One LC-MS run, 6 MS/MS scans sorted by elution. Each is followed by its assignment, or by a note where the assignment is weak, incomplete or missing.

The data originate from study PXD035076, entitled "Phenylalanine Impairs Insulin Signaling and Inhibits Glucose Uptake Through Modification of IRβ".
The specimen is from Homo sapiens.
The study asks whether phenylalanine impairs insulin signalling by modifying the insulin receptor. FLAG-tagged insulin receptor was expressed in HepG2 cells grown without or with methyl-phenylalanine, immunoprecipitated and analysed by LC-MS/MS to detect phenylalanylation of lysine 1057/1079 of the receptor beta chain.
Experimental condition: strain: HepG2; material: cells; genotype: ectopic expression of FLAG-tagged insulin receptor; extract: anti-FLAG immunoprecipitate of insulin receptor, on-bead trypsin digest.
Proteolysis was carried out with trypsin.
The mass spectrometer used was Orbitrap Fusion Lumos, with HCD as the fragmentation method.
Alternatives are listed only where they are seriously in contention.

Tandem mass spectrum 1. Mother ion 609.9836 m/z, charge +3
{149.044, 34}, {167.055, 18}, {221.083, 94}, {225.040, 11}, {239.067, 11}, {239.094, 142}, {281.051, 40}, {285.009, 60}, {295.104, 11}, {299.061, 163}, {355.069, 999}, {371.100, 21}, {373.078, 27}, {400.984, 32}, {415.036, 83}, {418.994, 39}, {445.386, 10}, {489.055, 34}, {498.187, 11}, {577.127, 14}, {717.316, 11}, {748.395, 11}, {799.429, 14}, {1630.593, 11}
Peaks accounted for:
799.429: y15²⁺
748.395: b14²⁺
Best hit: TESTLKTTQFSGTLGEK
Confidence: uncertain

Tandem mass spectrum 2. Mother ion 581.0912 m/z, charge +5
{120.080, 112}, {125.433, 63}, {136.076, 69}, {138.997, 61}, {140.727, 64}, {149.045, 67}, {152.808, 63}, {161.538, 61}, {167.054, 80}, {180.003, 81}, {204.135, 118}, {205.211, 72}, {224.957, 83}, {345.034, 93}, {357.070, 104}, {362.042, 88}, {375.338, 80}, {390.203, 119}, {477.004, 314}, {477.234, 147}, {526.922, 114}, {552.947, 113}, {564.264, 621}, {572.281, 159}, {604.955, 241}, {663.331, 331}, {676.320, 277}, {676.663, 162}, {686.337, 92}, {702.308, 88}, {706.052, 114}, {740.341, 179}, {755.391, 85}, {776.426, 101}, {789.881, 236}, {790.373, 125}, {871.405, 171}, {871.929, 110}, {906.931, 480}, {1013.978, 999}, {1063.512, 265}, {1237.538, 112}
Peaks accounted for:
204.135: y2
390.203: y4
477.234: y5
564.264: y6
663.331: y7
776.426: y8
740.341: b12²⁺
789.881: b13²⁺
526.922: b13³⁺
871.405: b14²⁺
906.931: b15²⁺
604.955: b15³⁺
1013.978: b17²⁺
676.320: b17³⁺
1063.512: b18²⁺
120.080: imm F
136.076: imm Y
Best hit: KDHEKAEFEVHEVYAVDVLVSSGEGK
Confidence: probable
Modifications: none; Cleavages seen: 11 of 25; Source protein: Proliferation-associated protein 2G4 (PA2G4, Q9UQ80)

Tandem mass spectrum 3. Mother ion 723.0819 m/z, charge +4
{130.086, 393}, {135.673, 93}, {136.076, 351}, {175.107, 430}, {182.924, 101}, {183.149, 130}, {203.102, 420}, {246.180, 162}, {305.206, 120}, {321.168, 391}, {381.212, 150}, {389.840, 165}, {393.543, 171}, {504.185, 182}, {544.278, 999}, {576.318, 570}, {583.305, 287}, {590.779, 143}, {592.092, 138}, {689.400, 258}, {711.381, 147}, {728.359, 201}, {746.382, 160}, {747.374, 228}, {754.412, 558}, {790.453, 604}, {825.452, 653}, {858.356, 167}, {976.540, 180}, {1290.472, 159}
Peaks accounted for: no ion series assigned
Best hit: no peptide assigned

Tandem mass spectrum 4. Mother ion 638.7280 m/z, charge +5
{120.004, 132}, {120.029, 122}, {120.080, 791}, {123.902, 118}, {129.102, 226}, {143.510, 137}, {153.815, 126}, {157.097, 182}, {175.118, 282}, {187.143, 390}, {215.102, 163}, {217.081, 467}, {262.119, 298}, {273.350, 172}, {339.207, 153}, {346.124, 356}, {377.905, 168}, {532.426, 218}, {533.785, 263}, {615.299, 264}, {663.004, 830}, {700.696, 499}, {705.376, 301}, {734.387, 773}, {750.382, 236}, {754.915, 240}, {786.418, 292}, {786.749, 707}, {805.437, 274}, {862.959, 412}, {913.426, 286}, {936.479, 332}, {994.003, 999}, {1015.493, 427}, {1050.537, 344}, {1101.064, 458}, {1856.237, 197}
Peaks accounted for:
175.118: y1
533.785: y9²⁺
705.376: y12²⁺
754.915: y13²⁺
805.437: y14²⁺
862.959: y15²⁺
936.479: y16²⁺
994.003: y17²⁺
663.004: y17³⁺
1050.537: y18²⁺
700.696: y18³⁺
1101.064: y19²⁺
734.387: y19³⁺
786.418: y21³⁺
217.081: b2
346.124: b3
615.299: b6
129.102: int. GV-CO
157.097: int. GV
120.080: imm F
786.749: y21³⁺ iso1
Best hit: TDEIGVAFGVTIDFDTVNKTPHTATLRDR
Confidence: secure
Modifications: none; Cleavages seen: 14 of 28; Source protein: Glycine--tRNA ligase (GARS1, P41250)

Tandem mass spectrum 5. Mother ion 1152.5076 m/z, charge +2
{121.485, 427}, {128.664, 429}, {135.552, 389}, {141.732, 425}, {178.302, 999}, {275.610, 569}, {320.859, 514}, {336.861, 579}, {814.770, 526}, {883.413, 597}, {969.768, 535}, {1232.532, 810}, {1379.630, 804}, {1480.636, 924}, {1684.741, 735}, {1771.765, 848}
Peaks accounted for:
883.413: y6
1232.532: y9
1379.630: y10
1480.636: y11
1684.741: y13
1771.765: y14
Best hit: LSC[Carbamidomethyl]ATSGFTFSDFYMEWVR
Confidence: probable
Modifications: carbamidomethylation on C3; Cleavages seen: 6 of 18

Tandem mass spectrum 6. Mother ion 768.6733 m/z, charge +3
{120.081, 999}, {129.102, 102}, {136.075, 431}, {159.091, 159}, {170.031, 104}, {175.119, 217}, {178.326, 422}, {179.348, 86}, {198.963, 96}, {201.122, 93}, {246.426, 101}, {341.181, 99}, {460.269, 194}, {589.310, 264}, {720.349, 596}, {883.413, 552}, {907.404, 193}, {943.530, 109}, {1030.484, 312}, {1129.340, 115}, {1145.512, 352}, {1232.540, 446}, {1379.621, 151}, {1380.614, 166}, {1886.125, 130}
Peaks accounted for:
175.119: y1
460.269: y3
589.310: y4
720.349: y5
883.413: y6
1030.484: y7
1145.512: y8
1232.540: y9
1379.621: y10
201.122: b2
907.404: b9-H2O
120.081: imm F
136.075: imm Y
159.091: imm W
1380.614: y10 iso1
Best hit: LSC[Carbamidomethyl]ATSGFTFSDFYMEWVR
Confidence: secure
Modifications: carbamidomethylation on C3; Cleavages seen: 10 of 18